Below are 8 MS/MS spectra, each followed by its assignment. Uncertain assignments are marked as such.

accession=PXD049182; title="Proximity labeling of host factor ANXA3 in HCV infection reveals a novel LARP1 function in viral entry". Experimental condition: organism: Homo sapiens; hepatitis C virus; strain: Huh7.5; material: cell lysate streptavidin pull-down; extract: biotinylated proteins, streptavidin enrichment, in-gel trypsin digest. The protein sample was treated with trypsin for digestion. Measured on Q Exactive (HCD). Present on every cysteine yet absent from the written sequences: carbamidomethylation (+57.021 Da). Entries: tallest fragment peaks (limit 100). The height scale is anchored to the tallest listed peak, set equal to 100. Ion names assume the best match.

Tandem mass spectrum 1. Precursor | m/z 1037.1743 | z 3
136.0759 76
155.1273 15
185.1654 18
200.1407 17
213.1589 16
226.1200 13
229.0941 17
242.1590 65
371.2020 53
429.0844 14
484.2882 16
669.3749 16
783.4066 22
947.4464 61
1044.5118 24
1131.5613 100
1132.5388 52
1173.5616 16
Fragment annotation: 155.1273 = y1 | 242.1590 = y2 | 371.2020 = y3 | 484.2882 = y4 | 669.3749 = y6 | 783.4066 = y7 | 1131.5613 = y10 | 213.1589 = b2 | 947.4464 = b8 | 1044.5118 = b9 | 185.1654 = a2 | 226.1200 = int(PAG) | 229.0941 = int(NN) | 136.0759 = immonium Y
Call: VITNQYNNPAGLYSSENISNFNNALESK[+8.0142] (90%)
Calculated mass: 3108.4880 Da; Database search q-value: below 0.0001; Protein match: PDZ and LIM domain protein 1 (PDLIM1, O00151); Position in protein: 139-166

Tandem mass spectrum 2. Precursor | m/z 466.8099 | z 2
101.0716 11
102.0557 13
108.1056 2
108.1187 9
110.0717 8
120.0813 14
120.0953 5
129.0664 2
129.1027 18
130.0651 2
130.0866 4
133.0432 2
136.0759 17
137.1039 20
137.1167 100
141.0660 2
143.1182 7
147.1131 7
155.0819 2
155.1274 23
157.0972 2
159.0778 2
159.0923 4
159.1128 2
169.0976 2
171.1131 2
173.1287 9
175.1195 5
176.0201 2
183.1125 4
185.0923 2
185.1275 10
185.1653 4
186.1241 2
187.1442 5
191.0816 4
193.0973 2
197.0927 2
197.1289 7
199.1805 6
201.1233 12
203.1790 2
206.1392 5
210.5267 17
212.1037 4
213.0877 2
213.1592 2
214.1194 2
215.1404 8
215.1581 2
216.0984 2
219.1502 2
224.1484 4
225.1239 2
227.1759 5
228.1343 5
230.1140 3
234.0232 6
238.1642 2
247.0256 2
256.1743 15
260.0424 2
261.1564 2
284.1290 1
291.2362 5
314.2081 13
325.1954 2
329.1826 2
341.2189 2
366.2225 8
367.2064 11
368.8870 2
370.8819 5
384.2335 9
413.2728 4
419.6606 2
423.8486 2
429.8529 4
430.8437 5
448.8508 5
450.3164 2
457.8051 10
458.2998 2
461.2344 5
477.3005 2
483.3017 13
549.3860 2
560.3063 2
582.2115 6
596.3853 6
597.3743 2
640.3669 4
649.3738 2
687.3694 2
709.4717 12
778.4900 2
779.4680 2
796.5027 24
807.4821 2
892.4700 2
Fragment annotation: 155.1274 = y1 | 256.1743 = y2 | 384.2335 = y3 | 483.3017 = y4 | 596.3853 = y5 | 709.4717 = y6 | 796.5027 = y7 | 224.1484 = b2 | 450.3164 = b4 | 549.3860 = b5 | 778.4900 = b7 | 137.1167 = y1-H2O | 238.1642 = y2-H2O | 366.2225 = y3-H2O | 367.2064 = y3-NH3 | 779.4680 = y7-NH3 | 206.1392 = b2-H2O | 457.8051 = precursor-H2O²⁺ | 458.2998 = precursor-NH3²⁺ | 314.2081 = int(SLL) | 329.1826 = int(VQT) | 341.2189 = int(LVQ) | 413.2728 = int(SLLV) | 101.0716 = immonium Q
Call: K[+8.0142]SLLVQTK[+8.0142] (99%)
Calculated mass: 931.6037 Da; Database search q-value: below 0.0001; Protein match: Large ribosomal subunit protein uL3 (RPL3, P39023); Position in protein: 349-356

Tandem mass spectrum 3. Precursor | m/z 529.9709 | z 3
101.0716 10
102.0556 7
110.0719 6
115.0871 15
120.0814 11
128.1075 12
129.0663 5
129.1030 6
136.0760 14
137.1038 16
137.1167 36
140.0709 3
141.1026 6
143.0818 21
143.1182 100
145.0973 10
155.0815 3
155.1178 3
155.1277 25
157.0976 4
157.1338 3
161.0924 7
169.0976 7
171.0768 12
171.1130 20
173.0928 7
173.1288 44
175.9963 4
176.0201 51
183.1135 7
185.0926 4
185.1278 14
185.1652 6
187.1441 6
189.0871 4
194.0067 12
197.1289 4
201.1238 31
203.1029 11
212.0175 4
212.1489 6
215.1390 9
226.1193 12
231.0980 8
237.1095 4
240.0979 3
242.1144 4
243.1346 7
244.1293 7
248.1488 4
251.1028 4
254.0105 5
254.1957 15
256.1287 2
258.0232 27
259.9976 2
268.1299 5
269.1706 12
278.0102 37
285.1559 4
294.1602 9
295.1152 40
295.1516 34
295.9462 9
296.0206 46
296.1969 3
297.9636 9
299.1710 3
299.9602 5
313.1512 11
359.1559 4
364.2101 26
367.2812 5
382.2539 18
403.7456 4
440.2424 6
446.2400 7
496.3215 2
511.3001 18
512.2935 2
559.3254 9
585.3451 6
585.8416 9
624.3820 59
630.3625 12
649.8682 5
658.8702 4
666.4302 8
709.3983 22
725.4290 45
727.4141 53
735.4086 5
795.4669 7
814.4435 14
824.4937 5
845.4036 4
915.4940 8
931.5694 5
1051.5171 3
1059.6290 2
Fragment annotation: 155.1277 = y1 | 254.1957 = y2 | 367.2812 = y3 | 496.3215 = y4 | 666.4302 = y6 | 795.4669 = y7 | 931.5694 = y8 | 1059.6290 = y9 | 658.8702 = y11²⁺ | 709.3983 = y12²⁺ | 171.1130 = b2 | 137.1167 = y1-H2O | 296.1969 = y5-H2O²⁺ | 585.3451 = y10-H2O²⁺ | 585.8416 = y10-NH3²⁺ | 649.8682 = y11-H2O²⁺ | 143.1182 = a2 | 101.0716 = immonium Q | 102.0556 = immonium E
Call: GITEQQK[+8.0142]EGLEIVK[+8.0142] (90%)
Calculated mass: 1586.8850 Da; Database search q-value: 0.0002; Protein match: X-ray repair cross-complementing protein 5 (XRCC5, P13010); Position in protein: 196-209

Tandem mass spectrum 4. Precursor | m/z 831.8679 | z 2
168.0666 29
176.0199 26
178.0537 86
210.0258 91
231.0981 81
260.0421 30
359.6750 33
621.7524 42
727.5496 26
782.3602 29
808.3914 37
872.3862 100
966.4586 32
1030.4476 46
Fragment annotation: 872.3862 = y8 | 1030.4476 = y10 | 231.0981 = b2 | 808.3914 = y8-CH4SO | 966.4586 = y10-CH4SO
Call: TETDSVGTPQSNGGM[+15.9949]R[+10.0083] (60%) / another sequence or form (40%)

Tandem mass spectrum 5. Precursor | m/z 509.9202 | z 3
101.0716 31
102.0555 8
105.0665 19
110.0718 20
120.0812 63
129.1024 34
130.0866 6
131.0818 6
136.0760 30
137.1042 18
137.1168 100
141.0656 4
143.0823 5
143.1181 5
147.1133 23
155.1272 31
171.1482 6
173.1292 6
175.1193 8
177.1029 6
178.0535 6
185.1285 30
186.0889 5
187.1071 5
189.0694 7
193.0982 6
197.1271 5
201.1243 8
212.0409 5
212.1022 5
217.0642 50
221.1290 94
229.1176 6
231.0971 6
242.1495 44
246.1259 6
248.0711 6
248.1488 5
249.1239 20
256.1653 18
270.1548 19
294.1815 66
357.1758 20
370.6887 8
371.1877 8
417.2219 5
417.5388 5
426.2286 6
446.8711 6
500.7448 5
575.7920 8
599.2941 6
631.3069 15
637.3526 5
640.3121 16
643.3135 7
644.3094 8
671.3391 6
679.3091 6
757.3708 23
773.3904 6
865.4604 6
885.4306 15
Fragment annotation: 185.1285 = y1 | 242.1495 = y2 | 357.1758 = y3 | 599.2941 = y5 | 757.3708 = y7 | 885.4306 = y8 | 575.7920 = y10²⁺ | 640.3121 = y11²⁺ | 249.1239 = b2 | 643.3135 = b5 | 631.3069 = y11-H2O²⁺ | 221.1290 = a2 | 101.0716 = immonium Q | 102.0555 = immonium E | 120.0812 = immonium F
Call: TFEEK[+8.0142]QGTEIDGR[+10.0083] (99%)
Calculated mass: 1526.7332 Da; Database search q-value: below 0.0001; Protein match: Nucleolin (NCL, P19338); Position in protein: 445-457

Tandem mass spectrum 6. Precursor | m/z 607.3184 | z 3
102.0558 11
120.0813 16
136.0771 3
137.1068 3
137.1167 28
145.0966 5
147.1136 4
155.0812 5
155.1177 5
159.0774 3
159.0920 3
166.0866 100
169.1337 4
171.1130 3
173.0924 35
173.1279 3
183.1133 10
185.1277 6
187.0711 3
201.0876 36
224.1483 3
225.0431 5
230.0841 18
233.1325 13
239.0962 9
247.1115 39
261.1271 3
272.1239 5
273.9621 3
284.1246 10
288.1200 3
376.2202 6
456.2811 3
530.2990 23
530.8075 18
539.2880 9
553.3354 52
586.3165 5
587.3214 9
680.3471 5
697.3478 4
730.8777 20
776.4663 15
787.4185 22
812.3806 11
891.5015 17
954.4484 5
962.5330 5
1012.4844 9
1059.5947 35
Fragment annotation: 185.1277 = y1 | 456.2811 = y4 | 553.3354 = y5 | 891.5015 = y8 | 962.5330 = y9 | 1059.5947 = y10 | 530.2990 = y10²⁺ | 587.3214 = y11²⁺ | 730.8777 = y14²⁺ | 787.4185 = y15²⁺ | 247.1115 = b2 | 183.1133 = b2-CH4SO | 697.3478 = b7-CH4SO | 284.1246 = int(PAD) | 288.1200 = int(GET) | 102.0558 = immonium E
Call: VM[+15.9949]LGETNPADSK[+8.0142]PGTIR[+10.0083] (99%)
Calculated mass: 1818.9265 Da; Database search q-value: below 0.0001

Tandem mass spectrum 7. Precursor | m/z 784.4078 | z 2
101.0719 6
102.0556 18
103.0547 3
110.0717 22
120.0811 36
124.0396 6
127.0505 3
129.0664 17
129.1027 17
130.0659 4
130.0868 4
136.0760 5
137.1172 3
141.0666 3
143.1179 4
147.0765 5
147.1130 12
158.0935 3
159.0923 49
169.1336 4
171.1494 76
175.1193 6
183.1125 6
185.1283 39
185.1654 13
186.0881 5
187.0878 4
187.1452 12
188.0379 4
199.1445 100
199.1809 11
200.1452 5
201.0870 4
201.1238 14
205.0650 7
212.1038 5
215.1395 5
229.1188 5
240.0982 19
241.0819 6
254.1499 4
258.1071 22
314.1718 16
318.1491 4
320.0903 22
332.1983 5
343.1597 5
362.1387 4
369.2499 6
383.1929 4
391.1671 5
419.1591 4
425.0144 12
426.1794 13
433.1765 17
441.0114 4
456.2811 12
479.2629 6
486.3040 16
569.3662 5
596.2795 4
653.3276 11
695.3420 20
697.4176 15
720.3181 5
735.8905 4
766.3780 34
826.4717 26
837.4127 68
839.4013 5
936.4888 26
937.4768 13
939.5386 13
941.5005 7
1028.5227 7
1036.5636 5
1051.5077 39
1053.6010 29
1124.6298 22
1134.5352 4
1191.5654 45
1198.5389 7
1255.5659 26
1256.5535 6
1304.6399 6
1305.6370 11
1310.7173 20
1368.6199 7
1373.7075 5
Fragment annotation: 185.1283 = y1 | 369.2499 = y3 | 456.2811 = y4 | 569.3662 = y5 | 697.4176 = y6 | 826.4717 = y7 | 939.5386 = y8 | 1053.6010 = y9 | 1124.6298 = y10 | 1310.7173 = y11 | 258.1071 = b2 | 1036.5636 = y9-NH3 | 240.0982 = b2-H2O | 241.0819 = b2-NH3 | 426.1794 = b3-H2O | 102.0556 = a1 | 101.0719 = immonium Q | 159.0923 = immonium W
Call: EQWANLEQLSAIR[+10.0083] (99%)
Calculated mass: 1566.8030 Da; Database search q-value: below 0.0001; Protein match: Spectrin beta chain, non-erythrocytic 1 (SPTBN1, Q01082); Position in protein: 724-736

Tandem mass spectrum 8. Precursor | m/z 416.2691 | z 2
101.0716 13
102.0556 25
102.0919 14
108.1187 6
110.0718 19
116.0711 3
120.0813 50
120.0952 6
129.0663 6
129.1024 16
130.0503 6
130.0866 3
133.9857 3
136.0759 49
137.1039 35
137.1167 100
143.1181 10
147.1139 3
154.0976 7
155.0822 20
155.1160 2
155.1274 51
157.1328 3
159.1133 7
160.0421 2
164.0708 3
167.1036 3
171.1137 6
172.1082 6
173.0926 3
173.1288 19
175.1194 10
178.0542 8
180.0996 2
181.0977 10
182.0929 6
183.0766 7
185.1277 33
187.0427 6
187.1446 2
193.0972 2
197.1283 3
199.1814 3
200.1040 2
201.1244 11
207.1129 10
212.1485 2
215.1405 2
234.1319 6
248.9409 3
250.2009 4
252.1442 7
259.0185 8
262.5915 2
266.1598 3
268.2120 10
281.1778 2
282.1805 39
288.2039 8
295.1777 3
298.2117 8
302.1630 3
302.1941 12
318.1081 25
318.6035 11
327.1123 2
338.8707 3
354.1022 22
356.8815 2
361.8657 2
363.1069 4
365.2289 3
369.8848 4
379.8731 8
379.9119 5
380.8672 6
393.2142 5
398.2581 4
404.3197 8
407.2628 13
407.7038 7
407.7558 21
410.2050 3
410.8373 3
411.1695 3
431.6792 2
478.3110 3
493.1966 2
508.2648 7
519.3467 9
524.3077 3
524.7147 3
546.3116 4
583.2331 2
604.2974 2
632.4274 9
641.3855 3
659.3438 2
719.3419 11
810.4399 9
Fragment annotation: 155.1274 = y1 | 268.2120 = y2 | 404.3197 = y3 | 519.3467 = y4 | 632.4274 = y5 | 200.1040 = b2 | 137.1167 = y1-H2O | 250.2009 = y2-H2O | 182.0929 = b2-H2O | 183.0766 = b2-NH3 | 295.1777 = b3-H2O | 410.2050 = b4-H2O | 546.3116 = b5-H2O | 101.0716 = a1 | 172.1082 = a2 | 407.2628 = precursor-H2O²⁺ | 407.7558 = precursor-NH3²⁺
Call: QALDK[+8.0142]LK[+8.0142] (85%) / another sequence or form (15%)
Calculated mass: 830.5197 Da; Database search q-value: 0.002; Protein match: Cysteine and histidine-rich domain-containing protein 1 (CHORDC1, Q9UHD1); Position in protein: 128-134